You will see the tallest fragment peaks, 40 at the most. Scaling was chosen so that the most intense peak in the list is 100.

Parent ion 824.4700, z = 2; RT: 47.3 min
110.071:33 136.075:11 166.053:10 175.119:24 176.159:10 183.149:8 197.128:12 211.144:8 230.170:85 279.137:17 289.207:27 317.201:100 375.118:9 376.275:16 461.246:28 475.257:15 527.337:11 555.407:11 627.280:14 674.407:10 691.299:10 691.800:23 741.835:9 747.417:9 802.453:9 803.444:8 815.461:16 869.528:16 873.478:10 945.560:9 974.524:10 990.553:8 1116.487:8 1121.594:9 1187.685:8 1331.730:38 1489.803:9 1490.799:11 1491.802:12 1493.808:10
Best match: (tmt)-SPLFTGIIEGTGAR - 99%
PTMs: a TMT 6/10/11-plex tag on the N-terminus
Chemical formula: C71[13C]4H123N18[15N]O22
Calculated mass: 1646.9195 Da
Mass error: +3.6 ppm
Intensity explained: 57%
Source protein: tRNA uridine 5-carboxymethylaminomethyl modification enzyme MnmG (mnmG, A0ABX6NBS9)
Species: Oceanidesulfovibrio marinus
Observed mass: 1646.925 Da
Order taken from the database: P2-L3, G6-I7, I8-E9, G10-A13
Matched peaks:
110.071 33 unknown
136.075 11 unknown
166.053 10 unknown
175.119 24 y1+
176.159 10 unknown
183.149 8 internal-PL-CO
197.128 12 unknown
211.144 8 internal-PL
230.170 85 cleaved tag
279.137 17 unknown
289.207 27 a1+
317.201 100 b1+
375.118 9 unknown
376.275 16 unknown
461.246 28 y5+
475.257 15 unknown
527.337 11 b3+
555.407 11 unknown
627.280 14 unknown
674.407 10 b4+
691.299 10 unknown
691.800 23 unknown
741.835 9 unknown
747.417 9 unknown
802.453 9 unknown
803.444 8 unknown
815.461 16 parent-H2O++
869.528 16 unknown
873.478 10 y9+
945.560 9 b7+
974.524 10 y10+
990.553 8 unknown
1116.487 8 unknown
1121.594 9 y11+
1187.685 8 b9+
1331.730 38 y13+
1489.803 9 unknown
1490.799 11 unknown
1491.802 12 unknown
1493.808 10 unknown

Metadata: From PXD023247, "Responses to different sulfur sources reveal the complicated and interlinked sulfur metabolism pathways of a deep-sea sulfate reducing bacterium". Biological source: Oceanidesulfovibrio marinus. Conditions of this sample: run type: fraction series; strain: CS1; material: cells. Enzymatic digestion was performed using trypsin. Setup: Q Exactive Plus, HCD.